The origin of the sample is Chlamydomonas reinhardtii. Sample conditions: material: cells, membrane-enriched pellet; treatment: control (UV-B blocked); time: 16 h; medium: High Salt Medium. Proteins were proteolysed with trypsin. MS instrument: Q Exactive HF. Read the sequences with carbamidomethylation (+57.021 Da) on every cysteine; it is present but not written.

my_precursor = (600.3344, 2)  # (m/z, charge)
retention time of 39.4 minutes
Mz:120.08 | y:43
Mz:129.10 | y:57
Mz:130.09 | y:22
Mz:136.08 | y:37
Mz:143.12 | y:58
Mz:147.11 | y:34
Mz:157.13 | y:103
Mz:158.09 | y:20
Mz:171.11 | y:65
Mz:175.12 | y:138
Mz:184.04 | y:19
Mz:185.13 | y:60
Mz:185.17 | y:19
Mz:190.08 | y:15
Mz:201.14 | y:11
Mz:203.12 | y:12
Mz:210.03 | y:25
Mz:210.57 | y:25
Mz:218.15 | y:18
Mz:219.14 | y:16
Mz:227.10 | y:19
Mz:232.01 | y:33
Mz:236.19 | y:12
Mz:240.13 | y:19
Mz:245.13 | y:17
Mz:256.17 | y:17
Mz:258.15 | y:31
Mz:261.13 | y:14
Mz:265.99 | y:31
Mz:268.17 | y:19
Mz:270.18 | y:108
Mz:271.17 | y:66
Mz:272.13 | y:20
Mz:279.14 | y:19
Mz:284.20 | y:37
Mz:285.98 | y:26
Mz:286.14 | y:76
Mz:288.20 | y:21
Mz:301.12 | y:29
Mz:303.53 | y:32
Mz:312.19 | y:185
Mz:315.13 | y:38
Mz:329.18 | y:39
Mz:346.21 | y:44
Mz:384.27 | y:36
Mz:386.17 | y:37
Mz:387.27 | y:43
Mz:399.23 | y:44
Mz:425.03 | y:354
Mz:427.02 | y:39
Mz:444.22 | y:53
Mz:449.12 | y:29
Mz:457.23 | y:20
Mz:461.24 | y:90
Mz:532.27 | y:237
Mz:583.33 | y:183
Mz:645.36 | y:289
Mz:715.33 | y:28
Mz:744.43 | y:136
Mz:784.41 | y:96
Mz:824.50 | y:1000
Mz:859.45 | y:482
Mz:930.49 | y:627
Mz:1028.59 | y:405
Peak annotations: 147.11 = y1, 218.15 = y2, 346.21 = y3, 461.24 = y4, 532.27 = y5, 645.36 = y6, 744.43 = y7, 859.45 = y8, 930.49 = y9, 171.11 = b2, 270.18 = b3, 129.10 = y1-H2O, 130.09 = y1-NH3, 329.18 = y3-NH3, 143.12 = a2, 284.20 = int LVA, 286.14 = int VAD, 315.13 = int ADQ, 386.17 = int ADQA, 399.23 = int LVAD
Proposed peptide: GLVADVIADQAK
Assignment confidence: 99%
Elemental formula: C52H90N14O18; Theoretical neutral mass: 1198.6558 Da; Share of listed intensity explained: 42%; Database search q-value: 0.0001; Protein's organism: Chlamydomonas reinhardtii; Measured neutral mass: 1198.654 Da